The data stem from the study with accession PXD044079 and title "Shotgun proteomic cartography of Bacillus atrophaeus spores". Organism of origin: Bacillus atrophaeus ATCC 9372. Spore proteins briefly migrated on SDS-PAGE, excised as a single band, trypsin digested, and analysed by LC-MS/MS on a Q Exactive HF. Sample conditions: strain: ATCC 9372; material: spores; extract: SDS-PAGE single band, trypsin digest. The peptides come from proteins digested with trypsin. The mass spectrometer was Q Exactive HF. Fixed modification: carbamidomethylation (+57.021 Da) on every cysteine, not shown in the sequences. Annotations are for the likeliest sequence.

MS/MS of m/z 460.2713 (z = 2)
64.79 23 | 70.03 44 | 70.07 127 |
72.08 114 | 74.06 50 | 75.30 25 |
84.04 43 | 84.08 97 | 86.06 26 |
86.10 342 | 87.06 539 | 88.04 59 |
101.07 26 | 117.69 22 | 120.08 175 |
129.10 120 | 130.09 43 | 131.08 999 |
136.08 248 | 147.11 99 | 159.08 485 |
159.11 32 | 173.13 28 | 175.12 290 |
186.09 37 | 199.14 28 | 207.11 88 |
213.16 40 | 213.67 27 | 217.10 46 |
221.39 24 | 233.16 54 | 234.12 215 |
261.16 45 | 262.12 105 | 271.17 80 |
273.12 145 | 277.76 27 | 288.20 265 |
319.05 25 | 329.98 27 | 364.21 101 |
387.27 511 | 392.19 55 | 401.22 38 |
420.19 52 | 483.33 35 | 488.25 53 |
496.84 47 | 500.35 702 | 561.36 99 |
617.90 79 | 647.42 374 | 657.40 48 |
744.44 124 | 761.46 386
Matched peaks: {"y1 +R": 175.12, "y2 +L": 288.20, "y3 +V": 387.27, "y4 +L": 500.35, "y5 +F": 647.42, "y6 +N": 761.46, "b2 +SA": 159.08, "b3 +N": 273.12, "b4 +F": 420.19, "y2-NH3": 271.17, "y6-NH3": 744.44, "a2": 131.08, "internal AN": 186.09, "internal LV": 213.16, "internal FL-CO": 233.16, "internal NF-CO": 234.12, "internal FL": 261.16, "internal NF": 262.12, "immonium V": 72.08, "immonium L/I": 86.10, "immonium N": 87.06, "immonium F": 120.08}
Putative IDs:
- SANFLVLR - confident
PTMs: none | Molecular formula: C42H70N12O11 | Theoretical neutral mass: 918.5287 Da | Error: -0.7 ppm | Bond coverage: 6 of 7 | Measured neutral mass: 918.528 Da | Order not shown by the fragments: S1-A2